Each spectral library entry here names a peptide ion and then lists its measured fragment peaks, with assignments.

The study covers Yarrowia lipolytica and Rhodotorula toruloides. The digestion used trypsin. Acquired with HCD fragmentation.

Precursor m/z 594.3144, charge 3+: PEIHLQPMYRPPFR
110.070(84) H immonium
120.080(31) F immonium
136.074(36) Y immonium
166.060(25)
175.118(86) y1
178.312(39)
187.143(32)
199.106(134) a2
215.138(45)
223.154(40) internal IH-CO
227.101(389) b2
251.149(105) internal IH
281.128(26)
310.211(24)
316.148(35)
340.186(114) b3
361.196(27)
364.233(22) internal IHL
383.227(24)
408.186(38)
449.248(36) a4
472.272(30)
477.245(77) b4
481.254(381) y11+++
516.292(77) y4
518.949(399) y12+++
523.762(48) y8-NH3++
532.277(243) y8++
555.960(101)
561.962(117) y13+++
562.325(33)
565.290(38)
578.784(30)
582.307(102)
585.316(80)
587.303(41)
587.792(54) y9-NH3++
588.309(71) precursor-H2O+++
590.329(53) b5
596.307(347) y9++
616.377(39)
633.329(30) b10++
643.333(22)
652.849(841) y10++
676.333(40)
712.868(34) y11-NH3++
715.441(26)
718.385(47) b6
721.379(1000) y11++
758.402(50)
777.920(701) y12++
789.413(41)
803.912(30) b13++
818.432(25) y6-NH3
833.445(22)
842.441(250) y13++
847.438(23)
859.451(87)
889.417(39)
907.440(25)
972.534(73)
988.542(24)
1046.522(59) y8-NH3
1063.550(50) y8
Chance of being right: 99%